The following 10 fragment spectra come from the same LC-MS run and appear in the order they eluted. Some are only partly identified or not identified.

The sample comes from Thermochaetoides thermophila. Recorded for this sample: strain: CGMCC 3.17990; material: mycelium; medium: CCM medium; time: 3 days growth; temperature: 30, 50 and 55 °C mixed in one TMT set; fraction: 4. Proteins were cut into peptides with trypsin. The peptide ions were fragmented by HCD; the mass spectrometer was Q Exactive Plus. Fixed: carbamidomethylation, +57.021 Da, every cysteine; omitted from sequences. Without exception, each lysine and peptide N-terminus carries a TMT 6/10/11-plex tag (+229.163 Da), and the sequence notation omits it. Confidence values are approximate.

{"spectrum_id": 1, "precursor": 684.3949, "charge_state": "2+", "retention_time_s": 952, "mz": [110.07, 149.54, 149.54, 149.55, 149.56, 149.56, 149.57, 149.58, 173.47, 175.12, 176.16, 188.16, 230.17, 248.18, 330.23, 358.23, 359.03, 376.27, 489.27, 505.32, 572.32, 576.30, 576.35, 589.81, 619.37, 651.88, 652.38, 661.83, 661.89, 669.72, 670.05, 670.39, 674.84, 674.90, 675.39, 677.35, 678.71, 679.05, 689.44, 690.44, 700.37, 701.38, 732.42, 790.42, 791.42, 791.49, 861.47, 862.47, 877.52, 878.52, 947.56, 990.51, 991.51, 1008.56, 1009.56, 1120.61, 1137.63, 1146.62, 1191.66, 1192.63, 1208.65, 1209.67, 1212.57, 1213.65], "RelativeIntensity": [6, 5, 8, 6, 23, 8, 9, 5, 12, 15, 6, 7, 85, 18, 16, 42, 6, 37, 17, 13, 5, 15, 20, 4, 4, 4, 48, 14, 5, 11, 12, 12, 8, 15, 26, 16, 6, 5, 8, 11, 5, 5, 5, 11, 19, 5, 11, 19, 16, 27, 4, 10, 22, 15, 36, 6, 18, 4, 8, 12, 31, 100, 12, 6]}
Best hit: QMSTLAEK isolated at M+2
Confidence: 0.99
Mods: only the fixed ones
Backbone bonds with an ion: 7 of 7
Source protein: Trehalose synthase-like protein (CTHT_0019540, G0S338)
Observed mass: 1366.775 Da (M+2 peak)
Assignments: cleaved tag 230.17, b1+ 358.23, y1+ 376.27, y7+ M+1 1009.56, y6+ M+1 878.52, b7+ M+1 991.51, y3+ 576.35, b5+ M+1 791.42, b6+ M+1 862.47, b2+ 489.27, y6+ 877.52, a1+ 330.23, b4+ 677.35, b3+ 576.30, y7+ 1008.56, y2+ 505.32, b6+ 861.47, b5+ 790.42, y4+ M+1 690.44, b7+ 990.51, y4+ 689.44

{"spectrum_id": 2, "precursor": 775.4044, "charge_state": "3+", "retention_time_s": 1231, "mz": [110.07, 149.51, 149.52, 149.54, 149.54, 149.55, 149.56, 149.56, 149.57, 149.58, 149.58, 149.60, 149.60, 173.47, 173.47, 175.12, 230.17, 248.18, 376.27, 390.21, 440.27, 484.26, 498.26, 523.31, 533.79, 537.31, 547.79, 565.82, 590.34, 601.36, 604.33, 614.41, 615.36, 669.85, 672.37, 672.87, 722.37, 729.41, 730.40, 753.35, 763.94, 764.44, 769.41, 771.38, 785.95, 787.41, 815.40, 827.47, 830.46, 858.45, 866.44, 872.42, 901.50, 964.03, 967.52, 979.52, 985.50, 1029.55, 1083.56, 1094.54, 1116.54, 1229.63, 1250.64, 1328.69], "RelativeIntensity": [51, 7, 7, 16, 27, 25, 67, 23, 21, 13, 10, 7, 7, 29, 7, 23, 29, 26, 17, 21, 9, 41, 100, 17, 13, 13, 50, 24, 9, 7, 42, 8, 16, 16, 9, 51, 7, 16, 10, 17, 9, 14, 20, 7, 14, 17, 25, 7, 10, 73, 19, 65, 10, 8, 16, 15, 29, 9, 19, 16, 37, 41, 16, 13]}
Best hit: DNGLTGAHVIMLGPGNTEAAR isolated at M+1
Confidence: 0.99
Mods: only the fixed ones
Backbone bonds with an ion: 9 of 20
Source protein: 1-(5-phosphoribosyl)-5-[(5-phosphoribosylamino)methylideneamino] imidazole-4-carboxamide isomerase (CTHT_0024590, G0S5F2)
Observed mass: 2323.191 Da (M+1 peak)
Assignments: b8++ 498.26, b7+ 858.45, y9+ 872.42, H immonium 110.07, b9++ 547.79, b10++ 604.33, y12+ 1229.63, y11+ 1116.54, cleaved tag 230.17, y10+ 985.50, y8+ 815.40, y1+ 175.12, b6+ 787.41, b11++ 669.85, y13+ 1328.69, a7+ 830.46

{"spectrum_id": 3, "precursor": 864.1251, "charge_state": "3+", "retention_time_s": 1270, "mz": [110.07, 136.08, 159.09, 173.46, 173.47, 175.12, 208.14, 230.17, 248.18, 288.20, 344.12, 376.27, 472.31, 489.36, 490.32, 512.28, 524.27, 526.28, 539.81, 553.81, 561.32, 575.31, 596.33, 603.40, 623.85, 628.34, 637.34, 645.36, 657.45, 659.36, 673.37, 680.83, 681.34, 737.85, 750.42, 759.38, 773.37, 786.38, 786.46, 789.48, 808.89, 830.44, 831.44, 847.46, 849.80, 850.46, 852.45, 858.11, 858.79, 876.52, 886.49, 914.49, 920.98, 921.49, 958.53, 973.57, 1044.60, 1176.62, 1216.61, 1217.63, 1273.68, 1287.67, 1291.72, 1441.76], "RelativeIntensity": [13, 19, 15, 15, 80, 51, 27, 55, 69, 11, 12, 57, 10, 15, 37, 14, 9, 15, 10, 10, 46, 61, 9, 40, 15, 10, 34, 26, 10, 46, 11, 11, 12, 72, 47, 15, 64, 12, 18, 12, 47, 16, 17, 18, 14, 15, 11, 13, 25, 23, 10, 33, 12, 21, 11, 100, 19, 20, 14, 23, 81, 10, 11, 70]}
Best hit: FRGEQPQCQNAAPSWLNK isolated at M+1
Confidence: 0.90
Mods: only the fixed ones
Backbone bonds with an ion: 10 of 17
Source protein: 3-hydroxy-3-methylglutaryl coenzyme A reductase (CTHT_0055290, G0SBZ0)
Observed mass: 2589.353 Da (M+1 peak)
Assignments: y6+ 973.57, b10++ 737.85, b11++ 773.37, y1+ 376.27, cleaved tag 230.17, b12++ 808.89, y3+ 603.40, y2+ 490.32, y5+ 876.52, y7+ 1044.60, b5+ 847.46, W immonium 159.09, p-NH3+++ 858.11, b9++ M+1 681.34, y4+ 789.48, b9++ 680.83, y2-H2O+ 472.31

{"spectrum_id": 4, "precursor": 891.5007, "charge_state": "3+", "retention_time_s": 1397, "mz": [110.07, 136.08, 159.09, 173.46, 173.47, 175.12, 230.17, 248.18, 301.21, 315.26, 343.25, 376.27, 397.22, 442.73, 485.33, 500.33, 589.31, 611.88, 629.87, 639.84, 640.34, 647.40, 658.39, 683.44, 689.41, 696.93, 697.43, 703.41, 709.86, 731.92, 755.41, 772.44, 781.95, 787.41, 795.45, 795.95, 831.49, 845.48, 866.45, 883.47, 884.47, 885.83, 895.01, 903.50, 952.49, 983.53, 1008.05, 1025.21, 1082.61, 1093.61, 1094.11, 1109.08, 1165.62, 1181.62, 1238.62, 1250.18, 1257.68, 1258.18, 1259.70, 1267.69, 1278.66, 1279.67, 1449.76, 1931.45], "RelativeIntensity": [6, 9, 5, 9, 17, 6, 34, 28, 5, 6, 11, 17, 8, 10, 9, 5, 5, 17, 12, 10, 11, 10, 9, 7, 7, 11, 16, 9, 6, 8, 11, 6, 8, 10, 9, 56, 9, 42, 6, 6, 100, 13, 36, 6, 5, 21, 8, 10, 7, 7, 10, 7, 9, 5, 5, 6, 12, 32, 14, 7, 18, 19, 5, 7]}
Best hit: IISDKNEFGQVVPENGQ(-17.03)K
Confidence: 0.45
Not ruled out: IISDKNEFGQVVPEN(-17.03)GQK, probability 0.30
The doubt is over which residue is modified.
Observed mass: 2671.480 Da
Assignments for the leading candidate: y6+ 884.47, b10++ 795.95, b11++ 845.48, b12++ 895.01, cleaved tag 230.17, y7+ 983.53, y1+ 376.27, p-NH3+++ 885.83, b7++ 629.87, b1+ 343.25, y6++ 442.73, y5+ 787.41, b8++ 703.41, y17++ 1165.62, b4+ 658.39, b9++ 731.92, b14++ 1008.05, y10+ 1267.69, y8+ 1082.61, y16++ 1109.08, y6-H2O+ 866.45, a1+ 315.26

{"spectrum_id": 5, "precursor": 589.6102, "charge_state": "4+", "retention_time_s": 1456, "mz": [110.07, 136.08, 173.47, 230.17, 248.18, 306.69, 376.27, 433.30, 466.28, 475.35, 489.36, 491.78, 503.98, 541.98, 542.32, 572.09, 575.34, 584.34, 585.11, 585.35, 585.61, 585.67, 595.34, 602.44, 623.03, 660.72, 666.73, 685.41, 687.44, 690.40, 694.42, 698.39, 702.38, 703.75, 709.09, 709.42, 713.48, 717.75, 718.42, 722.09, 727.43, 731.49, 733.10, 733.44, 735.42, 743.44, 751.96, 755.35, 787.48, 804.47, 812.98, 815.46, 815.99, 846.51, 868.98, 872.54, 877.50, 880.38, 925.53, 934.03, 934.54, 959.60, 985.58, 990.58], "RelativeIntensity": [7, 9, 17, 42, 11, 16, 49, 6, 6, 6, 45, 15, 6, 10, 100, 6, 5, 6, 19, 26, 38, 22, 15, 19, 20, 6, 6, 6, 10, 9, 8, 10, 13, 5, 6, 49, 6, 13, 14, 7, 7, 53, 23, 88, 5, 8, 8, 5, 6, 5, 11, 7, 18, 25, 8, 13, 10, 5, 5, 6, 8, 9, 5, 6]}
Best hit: unknown
Observed mass: 2354.412 Da

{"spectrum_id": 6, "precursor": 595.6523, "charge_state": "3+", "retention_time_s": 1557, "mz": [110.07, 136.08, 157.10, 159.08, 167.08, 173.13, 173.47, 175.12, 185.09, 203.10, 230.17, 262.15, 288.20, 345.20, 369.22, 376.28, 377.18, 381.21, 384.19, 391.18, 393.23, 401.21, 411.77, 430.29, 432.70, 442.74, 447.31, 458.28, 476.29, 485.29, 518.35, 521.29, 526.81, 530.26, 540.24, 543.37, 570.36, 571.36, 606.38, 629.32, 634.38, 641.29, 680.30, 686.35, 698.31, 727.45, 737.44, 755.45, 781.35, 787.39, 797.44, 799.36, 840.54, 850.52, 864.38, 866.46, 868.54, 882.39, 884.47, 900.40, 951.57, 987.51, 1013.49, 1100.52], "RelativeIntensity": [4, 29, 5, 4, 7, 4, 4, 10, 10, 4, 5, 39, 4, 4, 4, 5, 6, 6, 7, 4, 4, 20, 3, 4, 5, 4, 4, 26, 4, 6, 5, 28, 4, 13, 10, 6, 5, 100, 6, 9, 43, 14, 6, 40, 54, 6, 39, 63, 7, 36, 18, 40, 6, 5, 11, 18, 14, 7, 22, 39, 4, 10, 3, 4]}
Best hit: YQLYSLTGVEPER isolated at M+1
Confidence: 0.99
Mods: only the fixed ones
Backbone bonds with an ion: 11 of 12
Source protein: Ubiquitin carboxyl-terminal hydrolase (CTHT_0011600, G0S0X7)
Observed mass: 1783.935 Da (M+1 peak)
Assignments: b3+ 634.38, y6+ 686.35, y7+ 787.39, Y immonium 136.08, b2+ 521.29, b5+ 884.47, y3+ 401.21, b4+ 797.44, b5-H2O+ 866.46, y4+ 530.26, y1+ 175.12, y9+ 987.51, y5+ 629.32, y3-NH3+ 384.19, a3+ 606.38, cleaved tag 230.17, b1+ 393.23

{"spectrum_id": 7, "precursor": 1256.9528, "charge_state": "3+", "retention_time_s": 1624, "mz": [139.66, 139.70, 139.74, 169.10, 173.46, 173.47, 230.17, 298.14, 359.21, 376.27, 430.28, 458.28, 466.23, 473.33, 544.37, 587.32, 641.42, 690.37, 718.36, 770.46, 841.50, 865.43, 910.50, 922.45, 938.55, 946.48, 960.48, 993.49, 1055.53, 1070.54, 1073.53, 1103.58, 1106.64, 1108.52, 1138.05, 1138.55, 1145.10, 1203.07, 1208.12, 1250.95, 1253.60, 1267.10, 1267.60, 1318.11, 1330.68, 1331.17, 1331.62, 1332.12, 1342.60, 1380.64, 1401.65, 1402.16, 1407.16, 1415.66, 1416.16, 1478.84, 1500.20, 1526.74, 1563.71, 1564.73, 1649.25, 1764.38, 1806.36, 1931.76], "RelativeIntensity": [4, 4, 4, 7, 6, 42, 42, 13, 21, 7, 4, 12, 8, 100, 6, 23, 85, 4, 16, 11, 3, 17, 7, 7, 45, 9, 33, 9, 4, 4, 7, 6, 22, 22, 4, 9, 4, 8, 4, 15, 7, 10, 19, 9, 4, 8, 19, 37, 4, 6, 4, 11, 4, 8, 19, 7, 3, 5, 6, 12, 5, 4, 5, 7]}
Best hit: EVEMFGADFSGYKPEEEEEPAPAEPAPK isolated at M+1
Confidence: 0.99
Mods: only the fixed ones
Backbone bonds with an ion: 21 of 27
Source protein: leucine--tRNA ligase (CTHT_0015400, G0S1Z5)
Observed mass: 3767.837 Da (M+1 peak)
Assignments: y2+ 473.33, y4+ 641.42, y7+ 938.55, cleaved tag 230.17, b19++ M+1 1332.12, b13++ 960.48, b3+ 587.32, y9+ 1106.64, b8+ 1108.52, b1+ 359.21, b21++ M+1 1416.16, b18++ M+1 1267.60, b19++ 1331.62, b5+ 865.43, b4+ 718.36, p-NH3+++ 1250.95, internal EPA 298.14, b2+ 458.28, y5+ 770.46, b18++ 1267.10, b16++ M+1 1138.55, b7+ 993.49, y20++ M+1 1331.17, b21++ 1415.66, internal PAPAE 466.23, b15++ 1073.53, b6+ 922.45, y1+ 376.27, internal PA 169.10, y3+ 544.37, y16++ 1103.58, y20++ 1330.68, a2+ 430.28, a4+ 690.37, b16++ 1138.05, y6+ 841.50

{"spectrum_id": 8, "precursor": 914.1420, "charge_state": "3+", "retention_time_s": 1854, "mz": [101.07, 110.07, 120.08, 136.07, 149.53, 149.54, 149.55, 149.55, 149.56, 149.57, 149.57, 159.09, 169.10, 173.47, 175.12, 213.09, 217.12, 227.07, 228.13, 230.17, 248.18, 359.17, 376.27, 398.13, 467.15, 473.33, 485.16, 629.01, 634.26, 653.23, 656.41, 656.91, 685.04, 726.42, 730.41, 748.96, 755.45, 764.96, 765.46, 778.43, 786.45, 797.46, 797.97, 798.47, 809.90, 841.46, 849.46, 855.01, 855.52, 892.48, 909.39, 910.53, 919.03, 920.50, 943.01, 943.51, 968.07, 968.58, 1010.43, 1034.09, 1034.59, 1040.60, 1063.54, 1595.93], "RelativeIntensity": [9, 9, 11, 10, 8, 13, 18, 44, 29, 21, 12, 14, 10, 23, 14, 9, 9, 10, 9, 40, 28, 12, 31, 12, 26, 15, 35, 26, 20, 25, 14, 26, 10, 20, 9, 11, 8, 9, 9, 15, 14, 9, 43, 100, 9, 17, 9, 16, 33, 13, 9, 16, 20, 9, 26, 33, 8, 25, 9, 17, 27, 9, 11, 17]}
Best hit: QEVTVM(+15.99)EIDQQAEAAAGDMVK isolated at M+3
Confidence: 0.40
Not ruled out: M(+15.99)RDAYSFGQSRDVNVAPAGPK, probability 0.15
The fragments do not clearly separate these candidates.
Observed mass: 2739.404 Da (M+3 peak)
Assignments for the leading candidate: cleaved tag 230.17, y1+ 376.27, y5+ 778.43, b5+ 786.45, y6+ 849.46, y7+ 920.50, Q immonium 101.07

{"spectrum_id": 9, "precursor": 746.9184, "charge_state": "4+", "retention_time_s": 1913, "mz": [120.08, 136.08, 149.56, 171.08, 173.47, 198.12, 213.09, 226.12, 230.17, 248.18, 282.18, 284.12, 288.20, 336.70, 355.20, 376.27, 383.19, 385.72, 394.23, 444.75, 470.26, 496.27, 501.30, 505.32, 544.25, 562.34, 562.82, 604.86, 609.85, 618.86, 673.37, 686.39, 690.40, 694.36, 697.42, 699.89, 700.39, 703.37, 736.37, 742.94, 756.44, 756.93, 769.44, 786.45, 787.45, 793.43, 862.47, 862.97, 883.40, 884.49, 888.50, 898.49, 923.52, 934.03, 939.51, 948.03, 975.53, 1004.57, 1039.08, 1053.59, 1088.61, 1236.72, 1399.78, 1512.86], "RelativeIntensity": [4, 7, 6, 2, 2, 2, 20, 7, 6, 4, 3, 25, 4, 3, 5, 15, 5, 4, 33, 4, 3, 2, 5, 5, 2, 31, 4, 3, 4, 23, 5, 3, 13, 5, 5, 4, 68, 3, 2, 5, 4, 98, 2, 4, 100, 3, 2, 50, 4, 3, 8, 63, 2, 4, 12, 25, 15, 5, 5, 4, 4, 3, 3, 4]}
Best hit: RDPVPELSIYLPDAVLSTPQGEK isolated at M+2
Confidence: 0.99
Mods: only the fixed ones
Backbone bonds with an ion: 16 of 22
Source protein: PH domain-containing protein (CTHT_0043960, G0S8Z2)
Observed mass: 2983.644 Da (M+2 peak)
Assignments: y5+ 787.45, b11++ 756.93, b10++ 700.39, b14++ 898.49, b13++ 862.97, y5++ 394.23, y3+ 562.34, b15++ 948.03, internal PDA 284.12, b9++ 618.86, internal DP 213.09, y7+ 975.53, y1+ 376.27, y4+ 690.40, b15-NH3++ 939.51, y6+ 888.50, internal PQ 226.12, Y immonium 136.08, cleaved tag 230.17, internal PDAV 383.19, y4-NH3+ 673.37, b2+ 501.30, b17-H2O++ 1039.08, b4+ 697.42, b16++ 1004.57, y2+ 505.32, b11+ 1512.86, y6++ 444.75, y5-NH3++ 385.72, y8+ 1088.61, b9-H2O++ 609.85, b9+ 1236.72, b10+ 1399.78, y4-H2O++ 336.70, internal PDAVL 496.27, y5-H2O+ 769.44, internal PQ-CO 198.12, b6+ 923.52

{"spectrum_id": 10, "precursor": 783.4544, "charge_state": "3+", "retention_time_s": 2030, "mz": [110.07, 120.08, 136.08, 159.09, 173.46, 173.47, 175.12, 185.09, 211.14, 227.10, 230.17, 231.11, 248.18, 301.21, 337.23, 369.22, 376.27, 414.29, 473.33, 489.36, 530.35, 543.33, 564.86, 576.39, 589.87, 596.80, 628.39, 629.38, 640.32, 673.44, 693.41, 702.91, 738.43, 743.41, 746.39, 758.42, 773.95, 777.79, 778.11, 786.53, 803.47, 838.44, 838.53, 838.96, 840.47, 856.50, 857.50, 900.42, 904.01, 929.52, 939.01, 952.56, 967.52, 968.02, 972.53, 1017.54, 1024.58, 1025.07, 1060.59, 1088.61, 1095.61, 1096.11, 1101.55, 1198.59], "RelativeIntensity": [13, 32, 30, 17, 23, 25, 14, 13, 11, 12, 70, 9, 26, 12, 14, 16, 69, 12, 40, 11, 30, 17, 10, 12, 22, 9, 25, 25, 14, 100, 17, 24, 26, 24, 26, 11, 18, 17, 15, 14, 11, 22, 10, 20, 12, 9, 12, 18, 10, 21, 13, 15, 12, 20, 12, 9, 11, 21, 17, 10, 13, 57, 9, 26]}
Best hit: ALEAELAQDSVLAIPSLK with a sodium ion in place of a proton (+21.982 Da); the site is not settled
Confidence: 0.90
Source protein: Anthranilate synthase component I-like protein (CTHT_0045450, G0S9D5)
Observed mass: 2347.341 Da
Assignments: y4+ 673.44, cleaved tag 230.17, y1+ 376.27, b5+ 743.41, y17++ M+1 1025.07, p-NH3+++ 777.79, b3+ 543.33, y5+ 786.53, y4++ 337.23, b2+ 414.29, y3+ 576.39, b1+ 301.21, y13++ 803.47, y2+ 489.36, y17++ 1024.58, b6+ 856.50